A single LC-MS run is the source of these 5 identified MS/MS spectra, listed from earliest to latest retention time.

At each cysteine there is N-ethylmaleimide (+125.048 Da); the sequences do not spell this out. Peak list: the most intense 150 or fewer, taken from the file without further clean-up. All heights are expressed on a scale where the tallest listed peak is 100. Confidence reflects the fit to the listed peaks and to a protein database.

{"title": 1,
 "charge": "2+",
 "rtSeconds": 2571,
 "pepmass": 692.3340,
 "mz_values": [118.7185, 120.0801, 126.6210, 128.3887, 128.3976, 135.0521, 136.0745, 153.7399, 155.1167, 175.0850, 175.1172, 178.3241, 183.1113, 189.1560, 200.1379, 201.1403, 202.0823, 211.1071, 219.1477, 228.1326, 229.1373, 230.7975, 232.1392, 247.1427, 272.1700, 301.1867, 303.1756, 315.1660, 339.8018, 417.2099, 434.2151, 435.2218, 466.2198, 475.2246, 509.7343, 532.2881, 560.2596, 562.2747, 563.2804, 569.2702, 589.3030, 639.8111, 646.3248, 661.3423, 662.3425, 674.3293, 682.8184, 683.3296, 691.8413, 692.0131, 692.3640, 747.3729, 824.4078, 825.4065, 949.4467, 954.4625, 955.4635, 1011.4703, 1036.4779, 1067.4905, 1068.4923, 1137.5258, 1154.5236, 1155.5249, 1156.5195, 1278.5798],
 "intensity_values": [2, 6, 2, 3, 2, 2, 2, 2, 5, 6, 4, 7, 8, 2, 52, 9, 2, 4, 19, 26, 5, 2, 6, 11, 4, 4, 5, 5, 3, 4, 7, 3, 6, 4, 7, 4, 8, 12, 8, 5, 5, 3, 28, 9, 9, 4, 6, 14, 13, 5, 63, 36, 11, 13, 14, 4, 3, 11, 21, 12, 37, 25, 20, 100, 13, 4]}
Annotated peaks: 175.1172 y1, 232.1392 y2, 303.1756 y3, 434.2151 y4, 562.2747 y5, 661.3423 y6, 824.4078 y7, 1067.4905 y10, 1154.5236 y11, 228.1326 b2, 315.1660 b3, 211.1071 b2-NH3, 200.1379 a2, 682.8184 parent-NH3²⁺, 202.0823 int. SGG, 136.0745 imm Y, 201.1403 a2+i, 229.1373 b2+i, 435.2218 y4+i, 563.2804 y5+i, 662.3425 y6+i, 825.4065 y7+i, 1068.4923 y10+i, 1155.5249 y11+i, 1156.5195 y11+2i
First choice: NLSGGEYVQMAGR selected as M+2 (confidence 99%)
Neutral mass: 1382.653 Da (M+2 peak)
Order not shown by the fragments: N1-L2, G4-E6

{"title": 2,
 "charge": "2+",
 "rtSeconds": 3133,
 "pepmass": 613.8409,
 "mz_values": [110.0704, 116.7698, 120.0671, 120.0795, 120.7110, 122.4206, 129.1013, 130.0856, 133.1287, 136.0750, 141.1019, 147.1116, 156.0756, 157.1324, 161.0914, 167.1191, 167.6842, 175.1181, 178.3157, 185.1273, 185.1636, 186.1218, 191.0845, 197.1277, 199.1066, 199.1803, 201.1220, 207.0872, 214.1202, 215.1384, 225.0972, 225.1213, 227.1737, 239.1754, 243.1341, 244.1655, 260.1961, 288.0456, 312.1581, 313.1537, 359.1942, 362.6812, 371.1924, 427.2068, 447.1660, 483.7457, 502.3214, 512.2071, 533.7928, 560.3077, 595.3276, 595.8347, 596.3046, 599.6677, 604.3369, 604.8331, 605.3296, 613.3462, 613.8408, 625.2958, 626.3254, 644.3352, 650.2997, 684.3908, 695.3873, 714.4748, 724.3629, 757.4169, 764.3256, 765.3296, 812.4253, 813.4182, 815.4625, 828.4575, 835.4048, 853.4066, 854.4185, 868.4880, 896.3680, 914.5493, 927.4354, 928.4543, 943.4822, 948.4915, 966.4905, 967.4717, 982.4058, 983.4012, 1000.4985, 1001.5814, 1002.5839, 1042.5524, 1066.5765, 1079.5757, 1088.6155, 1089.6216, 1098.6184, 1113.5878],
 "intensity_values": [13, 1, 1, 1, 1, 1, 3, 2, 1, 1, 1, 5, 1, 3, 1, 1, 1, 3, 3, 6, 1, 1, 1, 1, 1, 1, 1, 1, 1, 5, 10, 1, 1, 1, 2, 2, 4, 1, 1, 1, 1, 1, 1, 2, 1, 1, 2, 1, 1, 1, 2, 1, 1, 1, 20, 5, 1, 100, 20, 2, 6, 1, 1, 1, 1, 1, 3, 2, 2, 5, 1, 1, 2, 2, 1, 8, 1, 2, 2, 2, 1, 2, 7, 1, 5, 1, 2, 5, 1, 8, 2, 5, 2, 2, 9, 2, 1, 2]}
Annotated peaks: 147.1116 y1, 260.1961 y2, 502.3214 y4, 714.4748 y6, 914.5493 y8, 1001.5814 y9, 1088.6155 y10, 225.0972 b2, 512.2071 b5, 625.2958 b6, 313.1537 b6²⁺, 724.3629 b7, 362.6812 b7²⁺, 853.4066 b8, 427.2068 b8²⁺, 966.4905 b9, 483.7457 b9²⁺, 1079.5757 b10, 129.1013 y1-H2O, 130.0856 y1-NH3, 207.0872 b2-H2O, 835.4048 b8-H2O, 948.4915 b9-H2O, 604.3369 parent-H2O²⁺, 199.1803 int. II-CO, 215.1384 int. EL-CO, 225.1213 int. EL-H2O, 227.1737 int. II, 243.1341 int. EL, 110.0704 imm H, 604.8331 parent-H2O²⁺+i, 605.3296 parent-H2O²⁺+2i, 1002.5839 y9+i, 1089.6216 y10+i
First choice: HSSAELVEIIK selected as M+1 (confidence 99%)
Neutral mass: 1225.667 Da (M+1 peak)
Order not shown by the fragments: A4-E5

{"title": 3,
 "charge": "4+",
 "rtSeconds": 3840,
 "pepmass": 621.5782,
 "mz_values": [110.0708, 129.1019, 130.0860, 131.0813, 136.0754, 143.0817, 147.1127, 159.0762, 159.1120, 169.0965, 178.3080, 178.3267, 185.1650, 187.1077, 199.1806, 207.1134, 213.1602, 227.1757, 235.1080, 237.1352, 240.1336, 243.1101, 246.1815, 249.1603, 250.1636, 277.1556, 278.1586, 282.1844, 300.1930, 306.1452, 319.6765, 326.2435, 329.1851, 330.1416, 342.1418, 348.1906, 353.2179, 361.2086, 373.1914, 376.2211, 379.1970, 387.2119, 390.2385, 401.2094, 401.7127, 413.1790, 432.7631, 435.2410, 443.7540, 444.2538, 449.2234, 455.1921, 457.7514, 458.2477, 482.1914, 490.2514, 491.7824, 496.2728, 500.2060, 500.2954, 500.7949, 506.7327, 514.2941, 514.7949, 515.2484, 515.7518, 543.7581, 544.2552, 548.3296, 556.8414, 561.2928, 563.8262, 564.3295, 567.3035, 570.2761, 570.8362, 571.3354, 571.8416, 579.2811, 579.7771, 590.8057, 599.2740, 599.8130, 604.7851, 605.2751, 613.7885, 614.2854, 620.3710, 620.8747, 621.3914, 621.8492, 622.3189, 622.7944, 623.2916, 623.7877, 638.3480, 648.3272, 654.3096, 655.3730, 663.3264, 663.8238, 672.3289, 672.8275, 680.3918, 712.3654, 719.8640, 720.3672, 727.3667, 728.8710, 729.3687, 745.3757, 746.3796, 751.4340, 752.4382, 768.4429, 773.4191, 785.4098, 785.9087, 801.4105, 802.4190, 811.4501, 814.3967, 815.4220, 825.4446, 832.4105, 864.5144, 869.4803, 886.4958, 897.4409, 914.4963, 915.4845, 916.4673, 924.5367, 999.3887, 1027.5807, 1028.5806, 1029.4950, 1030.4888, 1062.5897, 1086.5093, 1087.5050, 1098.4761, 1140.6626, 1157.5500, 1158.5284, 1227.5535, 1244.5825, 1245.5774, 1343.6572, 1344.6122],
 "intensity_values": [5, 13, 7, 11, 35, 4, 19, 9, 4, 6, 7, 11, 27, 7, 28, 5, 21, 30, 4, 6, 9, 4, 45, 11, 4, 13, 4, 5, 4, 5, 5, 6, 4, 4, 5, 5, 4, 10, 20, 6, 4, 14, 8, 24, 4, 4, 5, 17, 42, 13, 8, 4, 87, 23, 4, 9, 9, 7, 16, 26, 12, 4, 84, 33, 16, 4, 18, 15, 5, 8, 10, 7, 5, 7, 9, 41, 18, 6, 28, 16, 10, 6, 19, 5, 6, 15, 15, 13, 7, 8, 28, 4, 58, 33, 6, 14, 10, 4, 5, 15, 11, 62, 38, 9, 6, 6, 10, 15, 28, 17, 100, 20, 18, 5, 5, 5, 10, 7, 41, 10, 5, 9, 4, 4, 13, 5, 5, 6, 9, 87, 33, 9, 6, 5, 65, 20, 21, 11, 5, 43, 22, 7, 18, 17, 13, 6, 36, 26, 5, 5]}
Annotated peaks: 147.1127 y1, 246.1815 y2, 361.2086 y3, 490.2514 y4, 561.2928 y5, 648.3272 y6, 745.3757 y7, 373.1914 y7²⁺, 832.4105 y8, 1029.4950 y10, 515.2484 y10²⁺, 1086.5093 y11, 543.7581 y11²⁺, 1157.5500 y12, 579.2811 y12²⁺, 1244.5825 y13, 1343.6572 y14, 672.3289 y14²⁺, 728.8710 y15²⁺, 785.4098 y16²⁺, 496.2728 b4, 567.3035 b5, 638.3480 b6, 319.6765 b6²⁺, 801.4105 b7, 401.2094 b7²⁺, 914.4963 b8, 457.7514 b8²⁺, 1027.5807 b9, 514.2941 b9²⁺, 1140.6626 b10, 570.8362 b10²⁺, 129.1019 y1-H2O, 130.0860 y1-NH3, 727.3667 y7-H2O, 814.3967 y8-H2O, 897.4409 y9-H2O, 449.2234 y9-H2O²⁺, 506.7327 y10-NH3²⁺, 570.2761 y12-H2O²⁺, 1227.5535 y13-NH3, 613.7885 y13-H2O²⁺, 614.2854 y13-NH3²⁺, 663.3264 y14-H2O²⁺, 719.8640 y15-H2O²⁺, 379.1970 b3-H2O, 655.3730 b12-NH3²⁺, 773.4191 a7, 886.4958 a8, 131.0813 int. SA-CO, 143.0817 int. AA, 159.0762 int. SA, 159.1120 int. VS-CO, 169.0965 int. VS-H2O, 185.1650 int. LV-CO, 187.1077 int. VS, 199.1806 int. LL-CO, 207.1134 int. AY-CO, 213.1602 int. LV, 227.1757 int. LL, 235.1080 int. AY, 237.1352 int. HV, 243.1101 int. AGN, 249.1603 int. YL-CO, 277.1556 int. YL, 282.1844 int. LVS-H2O, 300.1930 int. LVS, 306.1452 int. AAY, 326.2435 int. LLV, 330.1416 int. SAGN, 342.1418 int. GNT(-18.01)S, 348.1906 int. AYL, 390.2385 int. YLL, 599.2740 int. PSAEDV, 110.0708 imm H, 136.0754 imm Y, 250.1636 int. YL-CO+i, 278.1586 int. YL+i, 401.7127 b7²⁺+i, 514.7949 b9²⁺+i, 515.7518 y10²⁺+i, 544.2552 y11²⁺+i, 571.3354 b10²⁺+i, 571.8416 b10²⁺+2i, 663.8238 y14-H2O²⁺+i, 672.8275 y14²⁺+i, 720.3672 y15-H2O²⁺+i, 729.3687 y15²⁺+i, 746.3796 y7+i, 785.9087 y16²⁺+i, 802.4190 b7+i, 1028.5806 b9+i, 1087.5050 y11+i, 1245.5774 y13+i
First choice: MKHVAAYLLLVSAGNT(-18.01)SPSAEDVK (confidence 85%)
Neutral mass: 2482.284 Da
Order not shown by the fragments: M1-V4, N15-T16

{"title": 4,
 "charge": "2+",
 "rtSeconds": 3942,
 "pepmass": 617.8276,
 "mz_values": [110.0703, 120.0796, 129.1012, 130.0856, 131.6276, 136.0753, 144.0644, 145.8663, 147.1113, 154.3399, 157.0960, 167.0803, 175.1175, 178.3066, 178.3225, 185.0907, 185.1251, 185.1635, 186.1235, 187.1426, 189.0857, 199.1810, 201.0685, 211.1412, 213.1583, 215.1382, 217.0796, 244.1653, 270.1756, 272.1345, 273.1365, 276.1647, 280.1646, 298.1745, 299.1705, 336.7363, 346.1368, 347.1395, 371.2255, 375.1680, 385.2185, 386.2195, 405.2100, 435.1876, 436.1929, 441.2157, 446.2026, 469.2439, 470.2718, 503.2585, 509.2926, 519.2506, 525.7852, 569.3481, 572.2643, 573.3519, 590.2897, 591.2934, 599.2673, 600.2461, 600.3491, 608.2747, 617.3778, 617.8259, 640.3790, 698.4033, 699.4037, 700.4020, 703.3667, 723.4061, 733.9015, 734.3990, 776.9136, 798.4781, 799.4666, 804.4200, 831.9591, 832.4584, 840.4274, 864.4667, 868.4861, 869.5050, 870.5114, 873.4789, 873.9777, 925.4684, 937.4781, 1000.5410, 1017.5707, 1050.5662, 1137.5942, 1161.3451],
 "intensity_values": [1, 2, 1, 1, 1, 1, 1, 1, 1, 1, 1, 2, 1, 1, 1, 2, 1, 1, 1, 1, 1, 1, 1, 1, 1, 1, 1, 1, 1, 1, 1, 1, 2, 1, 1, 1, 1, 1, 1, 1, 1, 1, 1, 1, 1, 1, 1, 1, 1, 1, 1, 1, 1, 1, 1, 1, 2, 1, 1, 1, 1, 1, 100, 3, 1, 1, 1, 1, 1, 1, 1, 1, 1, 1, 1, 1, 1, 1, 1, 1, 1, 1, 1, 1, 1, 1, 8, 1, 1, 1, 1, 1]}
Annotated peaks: 147.1113 y1, 441.2157 y3, 840.4274 y7, 937.4781 y8, 469.2439 y8²⁺, 1050.5662 y9, 525.7852 y9²⁺, 1137.5942 y10, 185.0907 b2, 298.1745 b3, 925.4684 b9, 129.1012 y1-H2O, 130.0856 y1-NH3, 167.0803 b2-H2O, 280.1646 b3-H2O, 157.0960 a2, 617.8259 parent²⁺, 136.0753 imm Y
First choice: PSLPSLAQMYK (confidence 99%)
Neutral mass: 1233.641 Da
Order not shown by the fragments: S5-Q8

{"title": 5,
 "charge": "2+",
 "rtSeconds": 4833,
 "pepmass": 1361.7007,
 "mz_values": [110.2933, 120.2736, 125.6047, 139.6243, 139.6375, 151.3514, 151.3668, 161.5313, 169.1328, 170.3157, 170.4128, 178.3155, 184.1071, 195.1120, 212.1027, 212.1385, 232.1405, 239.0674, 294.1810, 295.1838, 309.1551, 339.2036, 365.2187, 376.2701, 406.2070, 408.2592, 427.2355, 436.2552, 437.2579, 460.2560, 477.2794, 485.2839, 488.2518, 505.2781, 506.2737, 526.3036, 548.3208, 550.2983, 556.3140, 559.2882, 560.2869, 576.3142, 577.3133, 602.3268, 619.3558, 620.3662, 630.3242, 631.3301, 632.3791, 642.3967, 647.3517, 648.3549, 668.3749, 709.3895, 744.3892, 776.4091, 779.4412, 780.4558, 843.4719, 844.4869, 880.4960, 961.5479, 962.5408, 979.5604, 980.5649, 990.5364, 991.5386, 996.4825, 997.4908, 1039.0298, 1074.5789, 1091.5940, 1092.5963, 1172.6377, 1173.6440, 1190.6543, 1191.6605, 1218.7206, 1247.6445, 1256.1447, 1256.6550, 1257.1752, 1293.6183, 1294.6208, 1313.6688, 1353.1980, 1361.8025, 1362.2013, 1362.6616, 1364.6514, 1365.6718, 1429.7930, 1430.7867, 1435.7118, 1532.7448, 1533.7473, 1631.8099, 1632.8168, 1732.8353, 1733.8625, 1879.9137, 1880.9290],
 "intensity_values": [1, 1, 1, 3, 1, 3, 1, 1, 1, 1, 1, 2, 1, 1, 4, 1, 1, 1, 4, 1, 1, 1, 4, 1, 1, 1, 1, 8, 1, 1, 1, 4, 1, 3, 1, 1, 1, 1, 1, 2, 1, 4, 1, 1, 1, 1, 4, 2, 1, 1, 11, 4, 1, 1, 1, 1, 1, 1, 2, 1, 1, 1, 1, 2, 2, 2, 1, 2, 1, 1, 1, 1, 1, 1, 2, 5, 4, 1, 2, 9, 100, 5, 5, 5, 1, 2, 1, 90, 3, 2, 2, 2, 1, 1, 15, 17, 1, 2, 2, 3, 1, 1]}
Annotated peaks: 232.1405 y2, 485.2839 y5, 556.3140 y6, 776.4091 y8, 996.4825 y10, 1293.6183 y13, 1364.6514 y14, 1435.7118 y15, 1532.7448 y16, 1631.8099 y17, 1732.8353 y18, 1879.9137 y19, 1256.1447 y26²⁺, 212.1027 b2, 309.1551 b3, 406.2070 b4, 505.2781 b5, 576.3142 b6, 647.3517 b7, 744.3892 b8, 843.4719 b9, 990.5364 b10, 1091.5940 b11, 1190.6543 b12, 1429.7930 b15, 1247.6445 y26-NH3²⁺, 488.2518 b5-NH3, 559.2882 b6-NH3, 630.3242 b7-NH3, 1074.5789 b11-NH3, 1172.6377 b12-H2O, 1173.6440 b12-NH3, 184.1071 a2, 477.2794 a5, 548.3208 a6, 619.3558 a7, 962.5408 a10, 1353.1980 parent-NH3²⁺, 294.1810 int. PPV, 339.2036 int. PVAA, 365.2187 int. PPVA, 436.2552 int. PPVAA, 295.1838 int. PPV+i, 437.2579 int. PPVAA+i, 560.2869 b6-NH3+i, 577.3133 b6+i, 631.3301 b7-NH3+i, 648.3549 b7+i, 991.5386 b10+i, 997.4908 y10+i, 1092.5963 b11+i, 1191.6605 b12+i, 1294.6208 y13+i, 1430.7867 b15+i, 1533.7473 y16+i, 1632.8168 y17+i, 1880.9290 y19+i
First choice: PNPPVAAPVFTVPAAPAEGYGYAPVGGR (confidence 90%)
Neutral mass: 2721.387 Da
Order not shown by the fragments: P1-N2, P16-E18, G19-Y20, G21-Y22, P24-G26, G27-R28

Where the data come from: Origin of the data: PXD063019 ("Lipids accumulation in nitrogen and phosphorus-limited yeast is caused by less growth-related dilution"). Species listed for the study: Yarrowia lipolytica and Rhodotorula toruloides. The peptides come from proteins digested with trypsin. Fragmentation method: HCD.